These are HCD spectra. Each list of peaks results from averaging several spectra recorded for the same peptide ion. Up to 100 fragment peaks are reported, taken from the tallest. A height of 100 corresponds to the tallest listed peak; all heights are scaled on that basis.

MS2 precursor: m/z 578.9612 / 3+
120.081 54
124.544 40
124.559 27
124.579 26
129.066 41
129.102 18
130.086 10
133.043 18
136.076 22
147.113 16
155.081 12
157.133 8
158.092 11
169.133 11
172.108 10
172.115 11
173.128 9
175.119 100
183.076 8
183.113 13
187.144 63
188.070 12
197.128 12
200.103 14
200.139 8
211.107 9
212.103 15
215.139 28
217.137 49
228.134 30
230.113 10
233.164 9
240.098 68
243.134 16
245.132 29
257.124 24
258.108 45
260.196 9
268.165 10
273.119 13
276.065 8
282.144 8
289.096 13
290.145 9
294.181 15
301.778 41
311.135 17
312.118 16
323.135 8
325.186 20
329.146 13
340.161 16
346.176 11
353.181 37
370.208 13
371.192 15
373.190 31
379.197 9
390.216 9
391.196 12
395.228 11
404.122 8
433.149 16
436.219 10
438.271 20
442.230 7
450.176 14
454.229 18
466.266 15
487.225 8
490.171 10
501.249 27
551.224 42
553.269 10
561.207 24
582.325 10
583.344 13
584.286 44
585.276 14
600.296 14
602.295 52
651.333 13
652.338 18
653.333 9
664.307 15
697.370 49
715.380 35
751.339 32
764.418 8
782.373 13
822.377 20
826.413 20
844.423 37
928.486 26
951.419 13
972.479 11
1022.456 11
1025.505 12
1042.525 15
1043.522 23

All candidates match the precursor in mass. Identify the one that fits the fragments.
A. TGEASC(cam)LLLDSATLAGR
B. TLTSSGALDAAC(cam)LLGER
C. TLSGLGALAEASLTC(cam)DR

Answer: C
How many b and y ions match? 1 for A, 3 for B and 10 for C.

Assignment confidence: 0.99
Peak identities: y(1) 175.119, y(2) 290.145, y(3) 450.176, y(4) 551.224, y(5) 664.307, y(6) 751.339, y(7) 822.377, y(8) 951.419, y(9) 1022.456, b(2) 215.139, y(1)-NH3 158.092, y(2)-NH3 273.119, y(3)-NH3 433.149, b(2)-H2O 197.128, b(7)-H2O 582.325, a(2) 187.144, int(GLG) 228.134, immonium C(cam) 133.043